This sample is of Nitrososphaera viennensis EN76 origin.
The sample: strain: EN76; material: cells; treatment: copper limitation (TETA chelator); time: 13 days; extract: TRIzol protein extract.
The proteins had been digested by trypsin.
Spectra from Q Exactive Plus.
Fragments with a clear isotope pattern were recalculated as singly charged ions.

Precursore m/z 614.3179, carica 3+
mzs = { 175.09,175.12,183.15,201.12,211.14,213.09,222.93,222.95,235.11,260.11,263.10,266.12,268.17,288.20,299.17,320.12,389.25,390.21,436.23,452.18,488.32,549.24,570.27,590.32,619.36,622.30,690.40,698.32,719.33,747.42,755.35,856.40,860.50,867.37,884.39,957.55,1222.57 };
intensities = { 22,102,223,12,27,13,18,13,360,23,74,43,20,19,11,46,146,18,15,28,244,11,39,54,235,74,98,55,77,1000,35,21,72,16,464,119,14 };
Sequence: DFGIHQGEPIGAMVTLR
Reliability: high
Other candidates: none
Mass error: +0.9 ppm | Protein: Large ribosomal subunit protein uL5 (rpl5p, A0A060HM94) | Taxon: Nitrososphaera viennensis | Measured neutral mass: 1839.932 Da | Order taken from the database: D1-F2, I4-H5
Peak annotations: [(747.42, "y7"), (884.39, "b8"), (235.11, "a2"), (488.32, "y4"), (619.36, "y5"), (183.15, "int PI-CO"), (389.25, "y3"), (957.55, "y9"), (175.12, "y1"), (690.40, "y6"), (263.10, "b2"), (860.50, "y8"), (698.32, "b6"), (320.12, "b3"), (266.12, "int HQ"), (570.27, "b5"), (755.35, "b7"), (211.14, "int PI"), (260.11, "int GAM"), (856.40, "a8"), (268.17, "int PIG"), (288.20, "y2"), (867.37, "b8-NH3"), (436.23, "int GIHQ"), (201.12, "int VT")]